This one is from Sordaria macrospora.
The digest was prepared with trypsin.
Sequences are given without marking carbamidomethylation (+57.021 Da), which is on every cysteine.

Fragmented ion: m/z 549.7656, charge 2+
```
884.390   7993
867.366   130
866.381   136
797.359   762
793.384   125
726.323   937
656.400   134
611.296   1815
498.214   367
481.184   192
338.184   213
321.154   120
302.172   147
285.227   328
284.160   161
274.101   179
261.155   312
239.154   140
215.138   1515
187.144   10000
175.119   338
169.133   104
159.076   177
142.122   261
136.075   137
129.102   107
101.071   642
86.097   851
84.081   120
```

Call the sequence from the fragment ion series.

With m/z 549.7656 and charge 2+, the precursor has a neutral mass of 1097.517 Da.

Series: y; read from: C-terminus; start: water plus a proton (19.018):
y1 175.119: +156.101 = R
y2 338.184: +163.065 = Y
y3 498.214: +160.030 = C(+57.02)
y4 611.296: +113.082 = L/I
y5 726.323: +115.027 = D
y6 797.359: +71.036 = A
y7 884.390: +87.031 = S
What remains between the final y ion and the whole peptide (MH+)? 214.13 = a gap (could be L/I + T, in either order)

Here is the b series, read from the N-terminus and starting from a proton (1.007):
b2 215.138: +214.131 = a gap (could be L/I + T, in either order)
b3 302.172: +87.034 = S

Together the steps give (214.131 Da)SADLCYR, with each open stretch written as its mass. I and L are not distinguished.

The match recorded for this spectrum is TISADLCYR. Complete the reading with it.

214.131: TI, 214.132 by calculation
Its calculated mass is 1097.518 Da, and the precursor gives 1097.517.

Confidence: 0.99
Ion assignments: 86.097 = imm(L/I), 136.075 = imm(Y), 159.076 = internal-SA, 175.119 = y1, 187.144 = a2, 215.138 = b2, 274.101 = internal-SAD, 284.160 = b3-H2O, 302.172 = b3, 321.154 = y2-NH3, 338.184 = y2, 481.184 = y3-NH3, 498.214 = y3, 611.296 = y4, 726.323 = y5, 797.359 = y6, 866.381 = y7-H2O, 867.366 = y7-NH3, 884.390 = y7